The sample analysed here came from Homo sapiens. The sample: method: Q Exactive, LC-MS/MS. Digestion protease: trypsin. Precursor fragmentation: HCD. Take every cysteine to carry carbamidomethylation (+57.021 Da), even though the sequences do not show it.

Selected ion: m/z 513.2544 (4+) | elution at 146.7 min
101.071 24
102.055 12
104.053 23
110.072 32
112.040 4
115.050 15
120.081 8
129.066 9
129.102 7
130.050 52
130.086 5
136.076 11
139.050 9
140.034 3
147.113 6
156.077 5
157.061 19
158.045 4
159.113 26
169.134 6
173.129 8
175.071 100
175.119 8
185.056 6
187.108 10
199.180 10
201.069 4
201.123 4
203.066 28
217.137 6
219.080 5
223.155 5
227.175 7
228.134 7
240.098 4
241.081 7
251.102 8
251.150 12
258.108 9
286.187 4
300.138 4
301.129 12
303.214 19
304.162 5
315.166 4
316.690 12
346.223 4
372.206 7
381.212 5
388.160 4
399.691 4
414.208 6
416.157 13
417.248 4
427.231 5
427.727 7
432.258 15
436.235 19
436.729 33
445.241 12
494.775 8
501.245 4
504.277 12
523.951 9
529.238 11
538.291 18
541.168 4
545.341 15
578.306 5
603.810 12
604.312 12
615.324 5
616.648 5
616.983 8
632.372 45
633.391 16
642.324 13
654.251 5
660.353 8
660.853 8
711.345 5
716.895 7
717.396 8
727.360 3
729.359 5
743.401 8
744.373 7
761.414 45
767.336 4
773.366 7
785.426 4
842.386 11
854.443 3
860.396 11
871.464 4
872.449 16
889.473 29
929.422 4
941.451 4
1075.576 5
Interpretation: DSN(deam)YHLLMSVQESLERK - very high, 98%
PTMs: deamidation on N3
Chemical formula: C87H140N24O31S
Bonds covered: 15 of 16
Species: Homo sapiens
Precursor neutral mass: 2048.988 Da
Peaks accounted for: 147.113 y1 +K | 303.214 y2 +R | 432.258 y3 +E | 545.341 y4 +L | 632.372 y5 +S | 316.690 y5²⁺ | 761.414 y6 +E | 381.212 y6²⁺ | 889.473 y7 +Q | 445.241 y7²⁺ | 494.775 y8²⁺ +V | 1075.576 y9 +S | 538.291 y9²⁺ | 603.810 y10²⁺ +M | 660.353 y11²⁺ +L | 716.895 y12²⁺ +L | 785.426 y13²⁺ +H | 523.951 y13³⁺ | 578.306 y14³⁺ +Y | 616.648 y15³⁺ +N(deam) | 203.066 b2 +DS | 129.102 y1-H2O | 130.086 y1-NH3 | 286.187 y2-NH3 | 743.401 y6-H2O | 372.206 y6-H2O²⁺ | 871.464 y7-H2O | 872.449 y7-NH3 | 436.235 y7-H2O²⁺ | 436.729 y7-NH3²⁺ | 185.056 b2-H2O | 175.071 a2 | 159.113 internal SV-CO | 173.129 internal SL-CO | 187.108 internal SV | 199.180 internal LL-CO | 201.069 internal MS-H2O | 201.123 internal SL | 219.080 internal MS | 223.155 internal HL-CO | 227.175 internal LL | 228.134 internal VQ | 240.098 internal QE-H2O | 251.150 internal HL | 258.108 internal QE | 301.129 internal YH | 315.166 internal SVQ | 416.157 internal N(deam)YH | 529.238 internal N(deam)YHL | 101.071 immonium Q | 102.055 immonium E | 104.053 immonium M | 110.072 immonium H | 136.076 immonium Y | 604.312 y10²⁺ isotope | 616.983 y15³⁺ isotope | 660.853 y11²⁺ isotope | 717.396 y12²⁺ isotope